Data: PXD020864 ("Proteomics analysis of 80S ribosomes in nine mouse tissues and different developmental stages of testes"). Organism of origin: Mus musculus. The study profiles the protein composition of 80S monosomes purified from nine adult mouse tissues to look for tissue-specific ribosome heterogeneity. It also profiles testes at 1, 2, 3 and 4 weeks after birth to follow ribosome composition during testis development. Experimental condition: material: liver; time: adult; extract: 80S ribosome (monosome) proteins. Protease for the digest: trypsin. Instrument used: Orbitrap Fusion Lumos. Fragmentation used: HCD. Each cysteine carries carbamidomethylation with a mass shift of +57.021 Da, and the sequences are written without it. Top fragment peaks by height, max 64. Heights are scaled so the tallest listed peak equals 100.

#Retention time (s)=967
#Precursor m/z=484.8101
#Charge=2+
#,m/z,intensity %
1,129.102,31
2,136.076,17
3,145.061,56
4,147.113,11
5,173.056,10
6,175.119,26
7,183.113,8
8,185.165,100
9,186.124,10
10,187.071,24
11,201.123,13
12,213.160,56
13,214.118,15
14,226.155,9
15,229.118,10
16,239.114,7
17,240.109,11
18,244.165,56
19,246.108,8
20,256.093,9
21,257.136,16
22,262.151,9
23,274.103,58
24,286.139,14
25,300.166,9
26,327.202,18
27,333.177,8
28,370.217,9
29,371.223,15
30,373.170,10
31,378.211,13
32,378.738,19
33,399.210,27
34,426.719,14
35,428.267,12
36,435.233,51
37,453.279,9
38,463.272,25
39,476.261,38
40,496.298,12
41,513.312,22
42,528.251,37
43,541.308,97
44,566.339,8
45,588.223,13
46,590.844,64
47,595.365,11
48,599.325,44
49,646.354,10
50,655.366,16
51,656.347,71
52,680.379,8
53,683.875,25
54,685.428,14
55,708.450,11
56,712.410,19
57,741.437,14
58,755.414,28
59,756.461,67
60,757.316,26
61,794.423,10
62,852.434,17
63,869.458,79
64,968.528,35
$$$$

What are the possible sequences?
LVAAKLEPK
Confidence: 0.99
Other contenders: -

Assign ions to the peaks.
185.165 a2 | 756.461 y7 | 244.165 y2 | 213.160 b2 | 129.102 y1-H2O | 378.738 y7 2+ | 685.428 y6 | 428.267 y8 2+ | 147.113 y1 | 370.217 y7-NH3 2+ | 226.155 y2-H2O
Probably co-isolated: SGEVLVNVKEHSR (3+), giving 145.061 b2 | 175.119 y1 | 262.151 y2 | 274.103 b3 | 373.170 b4 | 399.210 y3 | 528.251 y4 | 656.347 y5 | 755.414 y6 | 869.458 y7 | 968.528 y8